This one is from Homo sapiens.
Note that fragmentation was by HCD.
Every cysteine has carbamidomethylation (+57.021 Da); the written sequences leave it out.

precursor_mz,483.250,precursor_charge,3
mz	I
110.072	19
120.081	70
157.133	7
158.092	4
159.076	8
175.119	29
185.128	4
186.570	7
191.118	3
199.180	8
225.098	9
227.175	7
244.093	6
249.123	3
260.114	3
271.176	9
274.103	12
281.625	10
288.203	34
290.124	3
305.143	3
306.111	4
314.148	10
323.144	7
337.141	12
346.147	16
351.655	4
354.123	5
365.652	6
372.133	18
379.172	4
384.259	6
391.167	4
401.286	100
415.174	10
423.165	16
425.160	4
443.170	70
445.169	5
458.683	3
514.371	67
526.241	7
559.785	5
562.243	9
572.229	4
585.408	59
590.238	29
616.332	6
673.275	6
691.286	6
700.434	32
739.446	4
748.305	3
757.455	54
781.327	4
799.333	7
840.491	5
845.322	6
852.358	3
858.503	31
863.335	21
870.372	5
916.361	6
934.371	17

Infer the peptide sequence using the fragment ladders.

Precursor at m/z 483.250 and 3+, hence neutral mass 1446.728 Da.

Series: y; read from: C-terminus; start: water plus a proton (19.018):
y1 175.119: +156.101 = R
y2 288.203: +113.084 = L/I
y3 401.286: +113.083 = L/I
y4 514.371: +113.085 = L/I
y5 585.408: +71.037 = A
y6 700.434: +115.026 = D
y7 757.455: +57.021 = G
y8 858.503: +101.048 = T
Going from the last y ion to the whole peptide (MH+): 589.23 = an unresolved gap

Take a proton (1.007) as the start and read the b series from the N-terminus:
b2 225.098: +224.091 = tentatively H + S, order unknown
b3 372.133: +147.035 = M(+15.99)
b4 443.170: +71.037 = A
b5 590.238: +147.068 = F
b6 691.286: +101.048 = T
b7 748.305: +57.019 = G
b8 863.335: +115.030 = D
b9 934.371: +71.036 = A

So far the sequence reads (224.091 Da)M(ox)AFTGDALLLR, with masses in place of the unread parts. Each L may be isoleucine.

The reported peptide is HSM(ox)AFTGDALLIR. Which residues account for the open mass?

HS weighs 224.091, for the gap of 224.091.
Its calculated mass is 1446.729 Da, and the precursor gives 1446.728.

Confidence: 0.99
Ion assignments: Imm-H at 110.072; Imm-F at 120.081; int(AL-CO) at 157.133; y_1-NH3 at 158.092; int(TG) at 159.076; y_1 at 175.119; int(AL) at 185.128; b_3(2+) at 186.570; int(LL-CO) at 199.180; b_2 at 225.098; int(LL) at 227.175; int(GDA) at 244.093; int(FT) at 249.123; y_2-NH3 at 271.176; int(TGD) at 274.103; y_2 at 288.203; int(SM(ox)A) at 306.111; b_6-H2O(2+) at 337.141; b_6(2+) at 346.147; b_3-H2O at 354.123; b_7-H2O(2+) at 365.652; b_3 at 372.133; b_4-CH4SO at 379.172; y_3-NH3 at 384.259; y_3 at 401.286; a_4 at 415.174; b_8-H2O(2+) at 423.165; b_4-H2O at 425.160; b_4 at 443.170; b_9-H2O(2+) at 458.683; y_4 at 514.371; b_5-CH4SO at 526.241; a_5 at 562.243; b_5-H2O at 572.229; y_5 at 585.408; b_5 at 590.238; b_6-H2O at 673.275; b_6 at 691.286; y_6 at 700.434; y_7-H2O at 739.446; b_7 at 748.305; y_7 at 757.455; b_8-CH4SO at 799.333; y_8-H2O at 840.491; b_8-H2O at 845.322; y_8 at 858.503; b_8 at 863.335; b_9-CH4SO at 870.372; b_9-H2O at 916.361; b_9 at 934.371